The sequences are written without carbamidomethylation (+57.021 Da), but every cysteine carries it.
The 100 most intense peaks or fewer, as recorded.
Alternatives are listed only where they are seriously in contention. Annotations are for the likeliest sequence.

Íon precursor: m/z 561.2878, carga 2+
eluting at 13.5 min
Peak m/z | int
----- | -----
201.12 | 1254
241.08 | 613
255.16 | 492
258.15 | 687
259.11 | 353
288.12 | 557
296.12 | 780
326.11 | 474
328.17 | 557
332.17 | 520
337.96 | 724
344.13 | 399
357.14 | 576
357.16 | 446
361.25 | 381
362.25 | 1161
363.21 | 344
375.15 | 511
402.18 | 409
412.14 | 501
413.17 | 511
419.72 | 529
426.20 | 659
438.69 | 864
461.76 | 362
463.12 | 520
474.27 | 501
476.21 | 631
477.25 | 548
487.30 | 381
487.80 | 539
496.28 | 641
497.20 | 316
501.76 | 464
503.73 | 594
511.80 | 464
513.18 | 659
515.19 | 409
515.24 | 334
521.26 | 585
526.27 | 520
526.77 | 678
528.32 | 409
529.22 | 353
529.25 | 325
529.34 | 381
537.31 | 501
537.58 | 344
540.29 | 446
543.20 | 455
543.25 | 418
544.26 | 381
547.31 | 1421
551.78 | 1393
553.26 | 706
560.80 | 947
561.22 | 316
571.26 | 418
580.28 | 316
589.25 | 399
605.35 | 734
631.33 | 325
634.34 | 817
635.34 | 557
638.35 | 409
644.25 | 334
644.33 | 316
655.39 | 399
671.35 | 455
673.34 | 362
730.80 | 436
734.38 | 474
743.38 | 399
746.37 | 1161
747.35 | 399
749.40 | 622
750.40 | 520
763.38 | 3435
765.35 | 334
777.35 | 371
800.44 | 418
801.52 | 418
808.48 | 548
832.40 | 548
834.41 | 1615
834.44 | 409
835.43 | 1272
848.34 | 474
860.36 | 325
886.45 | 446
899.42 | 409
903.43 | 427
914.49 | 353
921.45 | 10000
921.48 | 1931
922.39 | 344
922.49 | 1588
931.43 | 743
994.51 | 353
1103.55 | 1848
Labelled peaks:
921.45: y9
763.38: y7
834.41: y8
547.31: y5
201.12: b2
634.34: y6
288.12: internal SAE
635.34: y6 isotope
375.15: internal SAES
501.76: y10-H2O++
903.43: y9-H2O
361.25: y3
Candidate peptides:
1. TVSAESGETLK (almost certain)
Molecular formula: C46H80N12O20
Monoisotopic mass: 1120.5612 Da
Matched intensity: 30%
Bond coverage: 6 of 10
Neutral mass: 1120.561 Da
Order not shown by the fragments: T1-V2, G7-E8, T9-K11

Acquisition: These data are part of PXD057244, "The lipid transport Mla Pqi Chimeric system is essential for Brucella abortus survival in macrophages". The sample is from Brucella abortus. Sample details: material: cell lysate; extract: Strep-tag affinity pull-down of MpcA (MagStrep XT beads). The peptides result from digestion with trypsin. MS/MS acquired on timsTOF Pro.